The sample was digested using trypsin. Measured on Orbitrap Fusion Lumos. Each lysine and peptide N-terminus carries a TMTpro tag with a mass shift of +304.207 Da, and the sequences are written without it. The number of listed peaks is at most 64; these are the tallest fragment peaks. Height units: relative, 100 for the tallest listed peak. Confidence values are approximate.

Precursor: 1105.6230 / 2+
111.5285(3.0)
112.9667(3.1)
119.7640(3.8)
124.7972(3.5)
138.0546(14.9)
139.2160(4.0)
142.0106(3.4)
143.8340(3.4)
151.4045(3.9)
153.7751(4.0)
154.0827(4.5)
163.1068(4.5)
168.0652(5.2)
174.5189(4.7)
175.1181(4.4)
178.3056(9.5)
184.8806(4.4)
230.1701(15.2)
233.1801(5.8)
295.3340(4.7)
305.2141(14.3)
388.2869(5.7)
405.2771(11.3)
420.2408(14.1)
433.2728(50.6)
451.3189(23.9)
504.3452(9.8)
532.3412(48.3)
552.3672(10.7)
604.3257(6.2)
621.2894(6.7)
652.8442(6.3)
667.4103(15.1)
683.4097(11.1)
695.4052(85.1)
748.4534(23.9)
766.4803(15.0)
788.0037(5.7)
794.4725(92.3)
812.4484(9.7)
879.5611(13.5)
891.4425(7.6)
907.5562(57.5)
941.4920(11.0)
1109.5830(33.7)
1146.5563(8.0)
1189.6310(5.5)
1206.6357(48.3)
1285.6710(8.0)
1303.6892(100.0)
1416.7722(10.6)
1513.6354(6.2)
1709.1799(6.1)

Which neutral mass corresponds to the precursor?
2209.231 Da, obtained as 2 × (m/z − 1.00728).

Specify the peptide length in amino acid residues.
Residues: 14.

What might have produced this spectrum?
QVYVLPPPAEEMTK
Estimated probability: 99%
Not ruled out: -

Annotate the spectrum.
intact tag at 305.2141; a1 at 405.2771; b1 at 433.2728; y1 at 451.3189; a2 at 504.3452; b2 at 532.3412; y2 at 552.3672; int PPPAEE at 621.2894; a3 at 667.4103; y3 at 683.4097; b3 at 695.4052; a4 at 766.4803; b4 at 794.4725; y4 at 812.4484; a5 at 879.5611; b5 at 907.5562; y5 at 941.4920; y7 at 1109.5830; y8 at 1206.6357; y9-H2O at 1285.6710; y9 at 1303.6892; y10 at 1416.7722

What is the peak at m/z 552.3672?
The identity of the m/z 552.3672 peak is y2: the last 2 residues (TK), charge 1+.